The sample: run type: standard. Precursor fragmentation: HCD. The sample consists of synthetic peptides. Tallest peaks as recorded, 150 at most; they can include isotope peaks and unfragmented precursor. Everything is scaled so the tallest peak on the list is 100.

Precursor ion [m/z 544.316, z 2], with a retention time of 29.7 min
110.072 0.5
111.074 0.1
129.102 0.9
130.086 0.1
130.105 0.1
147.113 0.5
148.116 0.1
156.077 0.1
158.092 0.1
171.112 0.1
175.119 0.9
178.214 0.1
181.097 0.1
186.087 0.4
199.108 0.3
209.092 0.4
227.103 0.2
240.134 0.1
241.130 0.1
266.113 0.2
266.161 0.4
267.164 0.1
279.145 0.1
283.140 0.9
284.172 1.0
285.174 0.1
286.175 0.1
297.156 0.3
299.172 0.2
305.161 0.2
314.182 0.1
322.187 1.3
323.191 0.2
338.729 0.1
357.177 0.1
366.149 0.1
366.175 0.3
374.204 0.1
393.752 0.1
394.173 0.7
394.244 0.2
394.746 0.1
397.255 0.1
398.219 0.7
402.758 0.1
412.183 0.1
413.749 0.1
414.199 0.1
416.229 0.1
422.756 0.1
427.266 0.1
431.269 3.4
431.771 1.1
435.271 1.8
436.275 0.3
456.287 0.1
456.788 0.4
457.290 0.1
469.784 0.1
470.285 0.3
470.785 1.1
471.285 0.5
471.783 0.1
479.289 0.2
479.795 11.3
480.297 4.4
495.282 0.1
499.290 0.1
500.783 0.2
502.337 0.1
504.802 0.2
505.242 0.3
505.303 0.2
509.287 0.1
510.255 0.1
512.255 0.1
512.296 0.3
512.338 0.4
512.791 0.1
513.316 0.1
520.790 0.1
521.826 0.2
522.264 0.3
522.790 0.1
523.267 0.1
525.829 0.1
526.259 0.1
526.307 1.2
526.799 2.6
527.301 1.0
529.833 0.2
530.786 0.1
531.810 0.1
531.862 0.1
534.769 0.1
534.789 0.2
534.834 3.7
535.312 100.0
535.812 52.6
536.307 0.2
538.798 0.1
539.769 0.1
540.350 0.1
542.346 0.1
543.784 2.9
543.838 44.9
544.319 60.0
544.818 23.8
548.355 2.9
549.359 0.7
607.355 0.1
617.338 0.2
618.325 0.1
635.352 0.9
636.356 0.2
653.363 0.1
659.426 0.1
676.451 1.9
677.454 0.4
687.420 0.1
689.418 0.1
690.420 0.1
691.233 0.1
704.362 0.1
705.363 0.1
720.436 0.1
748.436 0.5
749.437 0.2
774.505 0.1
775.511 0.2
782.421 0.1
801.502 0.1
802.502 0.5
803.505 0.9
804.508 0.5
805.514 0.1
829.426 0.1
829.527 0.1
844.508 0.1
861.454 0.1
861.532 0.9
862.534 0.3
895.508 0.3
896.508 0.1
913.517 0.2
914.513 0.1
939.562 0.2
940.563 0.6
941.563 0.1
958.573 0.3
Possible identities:
1) EPGQKLLFR - 99%
PTMs: none
Formula: C50H82N14O13
Bond coverage: 8 of 8
Marked peaks: precursor-H2O²⁺ 535.312 | precursor²⁺ 544.319 | precursor-H2O²⁺+i 535.812 | precursor²⁺+i 544.818 | y8²⁺ 479.795 | y8²⁺+i 480.297 | y7²⁺ 431.269 | y4 548.355 | y5 676.451 | y3 435.271 | y2 322.187 | y7²⁺+i 431.771 | y1 175.119 | b6-H2O 635.352 | int PGQ 283.140 | y7 861.532 | y4+i 549.359 | b4-H2O 394.173 | b7-H2O 748.436 | int GQ 186.087 | b2-H2O 209.092 | y5+i 677.454 | y7+i 862.534 | y3+i 436.275 | b5-H2O 522.264 | b8-H2O 895.508 | a2 199.108 | b6-H2O+i 636.356 | b2 227.103 | y6-NH3²⁺ 394.244 | y2-NH3 305.161 | b7-H2O+i 749.437 | b3-H2O 266.113 | y2+i 323.191 | b8 913.517 | y1-NH3 158.092 | b4 412.183 | y7-NH3²⁺ 422.756 | int GQK 314.182 | y6²⁺ 402.758 | b6 653.363 | int KLLF 502.337 | y5²⁺ 338.729 | int GQKL 427.266 | y5-NH3 659.426 | b5-H2O+i 523.267 | y6-NH3²⁺+i 394.746 | y7-NH3 844.508 | b8+i 914.513 | b8-H2O+i 896.508